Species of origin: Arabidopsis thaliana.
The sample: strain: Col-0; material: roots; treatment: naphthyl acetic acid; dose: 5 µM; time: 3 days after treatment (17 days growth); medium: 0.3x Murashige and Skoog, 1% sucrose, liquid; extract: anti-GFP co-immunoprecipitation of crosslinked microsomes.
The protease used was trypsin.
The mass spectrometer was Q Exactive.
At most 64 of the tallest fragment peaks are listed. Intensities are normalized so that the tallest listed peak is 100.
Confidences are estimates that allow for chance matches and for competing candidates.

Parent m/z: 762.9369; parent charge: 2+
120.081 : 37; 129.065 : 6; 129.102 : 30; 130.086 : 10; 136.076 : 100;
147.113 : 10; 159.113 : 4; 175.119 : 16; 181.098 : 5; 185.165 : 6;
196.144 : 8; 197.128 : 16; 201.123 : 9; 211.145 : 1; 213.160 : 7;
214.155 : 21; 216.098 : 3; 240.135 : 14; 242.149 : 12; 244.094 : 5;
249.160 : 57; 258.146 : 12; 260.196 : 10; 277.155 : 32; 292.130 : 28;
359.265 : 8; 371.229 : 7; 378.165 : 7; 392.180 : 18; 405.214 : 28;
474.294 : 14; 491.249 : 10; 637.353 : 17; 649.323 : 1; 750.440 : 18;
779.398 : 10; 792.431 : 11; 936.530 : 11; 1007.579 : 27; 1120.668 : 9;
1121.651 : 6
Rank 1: LYQIASVLYDVLK [0.99]
Calculated monoisotopic mass: 1523.8599 Da
Backbone bonds with an ion: 10 of 12
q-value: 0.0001
Precursor neutral mass: 1523.859 Da
Order taken from the database: L1-Y2, S6-V7
Interpreted peaks:
120.081 : 37 <?>; 129.065 : 6 <?>; 129.102 : 30 <y1-H2O>; 130.086 : 10 <y1-NH3>; 136.076 : 100 <immonium Y>;
147.113 : 10 <y1>; 159.113 : 4 <?>; 175.119 : 16 <?>; 181.098 : 5 <?>; 185.165 : 6 <internal VL-CO>;
196.144 : 8 <?>; 197.128 : 16 <?>; 201.123 : 9 <?>; 211.145 : 1 <?>; 213.160 : 7 <internal VL>;
214.155 : 21 <internal QI-CO>; 216.098 : 3 <?>; 240.135 : 14 <internal ASV-H2O>; 242.149 : 12 <internal QI>; 244.094 : 5 <?>;
249.160 : 57 <a2>; 258.146 : 12 <internal ASV>; 260.196 : 10 <y2>; 277.155 : 32 <b2>; 292.130 : 28 <internal YQ>;
359.265 : 8 <y3>; 371.229 : 7 <internal IASV>; 378.165 : 7 <internal YDV>; 392.180 : 18 <internal LYD>; 405.214 : 28 <b3>;
474.294 : 14 <y4>; 491.249 : 10 <internal VLYD>; 637.353 : 17 <y5>; 649.323 : 1 <?>; 750.440 : 18 <y6>;
779.398 : 10 <?>; 792.431 : 11 <?>; 936.530 : 11 <y8>; 1007.579 : 27 <y9>; 1120.668 : 9 <y10>;
1121.651 : 6 <?>